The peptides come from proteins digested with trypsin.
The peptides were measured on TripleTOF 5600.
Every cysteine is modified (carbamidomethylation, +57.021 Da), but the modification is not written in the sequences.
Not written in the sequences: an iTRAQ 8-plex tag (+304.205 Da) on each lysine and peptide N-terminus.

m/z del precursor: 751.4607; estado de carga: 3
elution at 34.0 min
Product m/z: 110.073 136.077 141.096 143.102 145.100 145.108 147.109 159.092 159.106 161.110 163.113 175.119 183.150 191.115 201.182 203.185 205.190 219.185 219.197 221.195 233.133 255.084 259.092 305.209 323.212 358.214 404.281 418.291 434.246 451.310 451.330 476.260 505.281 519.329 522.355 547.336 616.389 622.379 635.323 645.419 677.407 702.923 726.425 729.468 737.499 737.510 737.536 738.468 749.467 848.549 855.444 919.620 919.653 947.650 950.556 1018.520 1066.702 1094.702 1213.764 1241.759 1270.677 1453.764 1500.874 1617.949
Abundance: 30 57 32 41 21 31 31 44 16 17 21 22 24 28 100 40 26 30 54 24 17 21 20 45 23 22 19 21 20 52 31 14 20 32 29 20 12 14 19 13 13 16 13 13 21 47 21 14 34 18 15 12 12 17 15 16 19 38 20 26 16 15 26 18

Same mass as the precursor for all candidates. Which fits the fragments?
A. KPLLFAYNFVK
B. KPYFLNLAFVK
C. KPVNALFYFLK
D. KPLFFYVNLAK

Candidate D. b and y ion matches: 3 for A, 2 for B, 2 for C and 9 for D.

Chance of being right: 99%
Annotated peaks:
y1 451.310
y2 522.355
y4 749.467
y5 848.549
b1 737.510
b3 947.650
b4 1094.702
b5 1241.759
b6^2 702.923
b8 1617.949
a3 919.653
immonium Y 136.077
whole tag 305.209